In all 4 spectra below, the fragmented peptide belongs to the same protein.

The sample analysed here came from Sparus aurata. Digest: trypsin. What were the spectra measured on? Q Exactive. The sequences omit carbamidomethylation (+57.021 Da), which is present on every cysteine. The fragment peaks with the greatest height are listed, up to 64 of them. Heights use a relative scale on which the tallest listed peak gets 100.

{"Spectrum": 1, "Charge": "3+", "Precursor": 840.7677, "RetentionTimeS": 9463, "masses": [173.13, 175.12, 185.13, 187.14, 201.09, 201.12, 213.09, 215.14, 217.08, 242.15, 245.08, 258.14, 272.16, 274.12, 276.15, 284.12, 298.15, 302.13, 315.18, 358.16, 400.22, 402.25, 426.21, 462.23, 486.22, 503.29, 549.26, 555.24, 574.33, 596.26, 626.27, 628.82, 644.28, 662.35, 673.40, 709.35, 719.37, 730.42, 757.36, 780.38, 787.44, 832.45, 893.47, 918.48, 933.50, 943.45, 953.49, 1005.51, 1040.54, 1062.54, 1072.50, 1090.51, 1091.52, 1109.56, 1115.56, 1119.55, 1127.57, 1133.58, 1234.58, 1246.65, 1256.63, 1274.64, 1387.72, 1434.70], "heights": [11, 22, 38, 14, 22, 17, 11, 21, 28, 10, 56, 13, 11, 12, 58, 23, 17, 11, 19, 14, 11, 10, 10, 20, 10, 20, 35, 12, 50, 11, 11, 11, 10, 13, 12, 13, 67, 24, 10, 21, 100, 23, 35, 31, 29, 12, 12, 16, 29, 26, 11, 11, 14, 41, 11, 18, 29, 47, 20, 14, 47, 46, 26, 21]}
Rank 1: AILEDTHIFSFIAETLGLSWKE (90%)
Matched peaks:
| m/z | ion |
|---|---|
| 276.15 | y2 |
| 462.23 | y3 |
| 549.26 | y4 |
| 662.35 | y5 |
| 719.37 | y6 |
| 832.45 | y7 |
| 933.50 | y8 |
| 1062.54 | y9 |
| 1133.58 | y10 |
| 185.13 | b2 |
| 780.38 | b7 |
| 893.47 | b8 |
| 1040.54 | b9 |
| 1127.57 | b10 |
| 1274.64 | b11 |
| 1387.72 | b12 |
| 258.14 | y2-H2O |
| 1115.56 | y10-H2O |
| 1109.56 | b10-H2O |
| 1256.63 | b11-H2O |
| 628.82 | b11-H2O²⁺ |
| 1246.65 | a11 |
| 173.13 | int LS-CO |
| 187.14 | int TL-CO |
| 201.09 | int AE |
| 201.12 | int LS |
| 215.14 | int TL |
| 217.08 | int DT |
| 245.08 | int ED |
| 272.16 | int TLG |
| 274.12 | int SW |
| 284.12 | int AET-H2O |
| 302.13 | int AET |
| 315.18 | int WK |
| 358.16 | int LED |

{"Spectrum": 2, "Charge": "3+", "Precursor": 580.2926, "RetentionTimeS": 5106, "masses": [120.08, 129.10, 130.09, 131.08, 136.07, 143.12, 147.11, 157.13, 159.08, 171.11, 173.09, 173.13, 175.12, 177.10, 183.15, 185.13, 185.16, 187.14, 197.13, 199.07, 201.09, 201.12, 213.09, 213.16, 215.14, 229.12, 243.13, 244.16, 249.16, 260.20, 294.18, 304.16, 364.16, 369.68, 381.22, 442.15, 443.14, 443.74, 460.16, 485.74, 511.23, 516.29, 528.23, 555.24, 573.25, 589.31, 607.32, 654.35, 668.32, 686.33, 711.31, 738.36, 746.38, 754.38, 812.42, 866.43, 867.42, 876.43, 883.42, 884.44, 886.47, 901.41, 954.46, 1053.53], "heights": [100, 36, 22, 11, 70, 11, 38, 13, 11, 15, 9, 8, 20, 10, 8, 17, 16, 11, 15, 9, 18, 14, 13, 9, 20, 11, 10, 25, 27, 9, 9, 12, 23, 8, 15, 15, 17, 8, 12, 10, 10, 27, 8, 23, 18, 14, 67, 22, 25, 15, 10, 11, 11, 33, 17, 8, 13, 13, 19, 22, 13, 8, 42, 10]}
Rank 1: QSEDILVAEFPEHPK (99%)
Matched peaks:
| m/z | ion |
|---|---|
| 147.11 | y1 |
| 244.16 | y2 |
| 381.22 | y3 |
| 607.32 | y5 |
| 304.16 | y5²⁺ |
| 754.38 | y6 |
| 883.42 | y7 |
| 954.46 | y8 |
| 1053.53 | y9 |
| 460.16 | b4 |
| 573.25 | b5 |
| 686.33 | b6 |
| 129.10 | y1-H2O |
| 130.09 | y1-NH3 |
| 589.31 | y5-H2O |
| 199.07 | b2-NH3 |
| 442.15 | b4-H2O |
| 443.14 | b4-NH3 |
| 555.24 | b5-H2O |
| 668.32 | b6-H2O |
| 143.12 | int VA-CO |
| 171.11 | int VA |
| 173.09 | int AE-CO |
| 185.16 | int LV-CO |
| 201.09 | int AE |
| 201.12 | int DI-CO |
| 213.16 | int LV |
| 229.12 | int DI |
| 364.16 | int PEH |
| 511.23 | int FPEH |
| 120.08 | imm. F |

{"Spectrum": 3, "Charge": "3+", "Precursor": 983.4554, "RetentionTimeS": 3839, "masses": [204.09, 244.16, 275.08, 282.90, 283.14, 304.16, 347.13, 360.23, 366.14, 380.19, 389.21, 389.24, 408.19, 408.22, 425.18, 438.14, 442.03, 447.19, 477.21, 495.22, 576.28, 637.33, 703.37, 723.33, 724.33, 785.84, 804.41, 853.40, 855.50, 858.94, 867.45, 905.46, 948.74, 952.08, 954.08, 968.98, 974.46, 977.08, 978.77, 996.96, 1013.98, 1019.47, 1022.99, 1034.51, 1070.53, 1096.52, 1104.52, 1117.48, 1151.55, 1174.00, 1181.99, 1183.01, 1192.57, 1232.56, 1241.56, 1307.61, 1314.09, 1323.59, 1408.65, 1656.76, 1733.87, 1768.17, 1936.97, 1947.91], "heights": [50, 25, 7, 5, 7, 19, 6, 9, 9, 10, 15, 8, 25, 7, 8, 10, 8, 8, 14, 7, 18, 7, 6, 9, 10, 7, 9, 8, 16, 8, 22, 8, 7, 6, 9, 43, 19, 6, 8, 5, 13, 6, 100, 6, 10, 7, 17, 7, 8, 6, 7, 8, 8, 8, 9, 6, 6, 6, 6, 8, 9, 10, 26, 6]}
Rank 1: GVFYNCYPPQEGKTDGTETTSNINQK (99%)
Matched peaks:
| m/z | ion |
|---|---|
| 389.21 | y3 |
| 703.37 | y6 |
| 804.41 | y7 |
| 905.46 | y8 |
| 1034.51 | y9 |
| 1192.57 | y11 |
| 1307.61 | y12 |
| 1408.65 | y13 |
| 1947.91 | y18 |
| 974.46 | y18²⁺ |
| 1022.99 | y19²⁺ |
| 1104.52 | y20²⁺ |
| 1241.56 | y22²⁺ |
| 304.16 | b3 |
| 1013.98 | y19-H2O²⁺ |
| 425.18 | int FYN |
| 438.14 | int YNC |
| 637.33 | int PPQEGK |

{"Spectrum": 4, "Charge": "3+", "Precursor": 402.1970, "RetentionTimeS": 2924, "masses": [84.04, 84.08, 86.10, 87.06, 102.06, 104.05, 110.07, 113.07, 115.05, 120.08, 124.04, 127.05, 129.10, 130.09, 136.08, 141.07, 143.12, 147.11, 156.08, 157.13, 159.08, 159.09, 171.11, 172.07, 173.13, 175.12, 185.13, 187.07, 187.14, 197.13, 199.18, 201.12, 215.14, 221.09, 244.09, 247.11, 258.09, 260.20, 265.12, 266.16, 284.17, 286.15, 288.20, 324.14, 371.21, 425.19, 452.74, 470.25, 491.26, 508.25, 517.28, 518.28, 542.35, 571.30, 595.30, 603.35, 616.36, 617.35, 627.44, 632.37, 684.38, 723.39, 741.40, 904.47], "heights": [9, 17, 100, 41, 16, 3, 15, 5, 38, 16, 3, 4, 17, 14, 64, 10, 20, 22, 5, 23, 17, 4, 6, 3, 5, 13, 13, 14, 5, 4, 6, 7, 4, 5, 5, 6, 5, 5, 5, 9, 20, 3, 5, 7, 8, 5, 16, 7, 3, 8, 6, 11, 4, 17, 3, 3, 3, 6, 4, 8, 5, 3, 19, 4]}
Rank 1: GGGEYGLTWHK (99%)
Matched peaks:
| m/z | ion |
|---|---|
| 147.11 | y1 |
| 284.17 | y2 |
| 470.25 | y3 |
| 571.30 | y4 |
| 286.15 | y4²⁺ |
| 684.38 | y5 |
| 741.40 | y6 |
| 371.21 | y6²⁺ |
| 904.47 | y7 |
| 452.74 | y7²⁺ |
| 115.05 | b2 |
| 172.07 | b3 |
| 129.10 | y1-H2O |
| 130.09 | y1-NH3 |
| 266.16 | y2-H2O |
| 723.39 | y6-H2O |
| 508.25 | y8-H2O²⁺ |
| 87.06 | a2 |
| 143.12 | int GL-CO |
| 159.08 | int GE-CO |
| 171.11 | int GL |
| 187.07 | int GE |
| 187.14 | int LT-CO |
| 197.13 | int LT-H2O |
| 215.14 | int LT |
| 221.09 | int YG |
| 244.09 | int GGE |
| 324.14 | int WH |
| 425.19 | int TWH |
| 84.04 | imm. E-H2O |
| 84.08 | imm. K-NH3 |
| 86.10 | imm. L/I |
| 102.06 | imm. E |
| 110.07 | imm. H |
| 136.08 | imm. Y |
| 159.09 | imm. W |

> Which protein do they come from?
Prolyl endopeptidase (LOC115579481, A0A671VTG7).

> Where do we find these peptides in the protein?
GVFYNCYPPQEGKTDGTETTSNINQK (234-259), QSEDILVAEFPEHPK (269-283), GGGEYGLTWHK (538-548), AILEDTHIFSFIAETLGLSWKE (721-742).

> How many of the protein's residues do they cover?
Together they cover 74 out of 742 residues (10%).